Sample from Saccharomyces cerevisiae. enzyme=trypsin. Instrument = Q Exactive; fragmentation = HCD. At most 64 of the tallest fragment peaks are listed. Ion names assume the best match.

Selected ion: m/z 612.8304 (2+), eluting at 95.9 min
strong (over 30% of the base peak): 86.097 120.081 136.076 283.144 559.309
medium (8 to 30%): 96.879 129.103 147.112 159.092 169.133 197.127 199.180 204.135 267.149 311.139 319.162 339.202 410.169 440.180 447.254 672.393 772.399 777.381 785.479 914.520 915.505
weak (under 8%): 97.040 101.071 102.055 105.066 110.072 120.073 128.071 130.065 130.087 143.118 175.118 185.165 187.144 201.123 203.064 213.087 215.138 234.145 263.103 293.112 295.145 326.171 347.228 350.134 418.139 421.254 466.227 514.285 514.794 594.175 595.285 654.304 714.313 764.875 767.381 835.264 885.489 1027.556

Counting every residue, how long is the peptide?
The peptide has 10 residues.

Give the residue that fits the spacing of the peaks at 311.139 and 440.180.
The gap equals 129.041 and corresponds to glutamate (E), which has a residue mass of 129.043.

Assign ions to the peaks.
147.112: y1 +K; 234.145: y2 +S; 347.228: y3 +I; 559.309: y5 +PD; 672.393: y6 +L; 785.479: y7 +I; 914.520: y8 +E; 311.139: b2 +FY; 440.180: b3 +E; 129.103: y1-18; 130.087: y1-17; 283.144: a2; 201.123: internal-IS; 213.087: internal-PD; 293.112: internal-YE; 326.171: internal-LPD; 86.097: imm(L/I); 102.055: imm(E); 120.081: imm(F); 136.076: imm(Y)

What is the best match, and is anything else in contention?
FYEILPDISK (prob. 99%)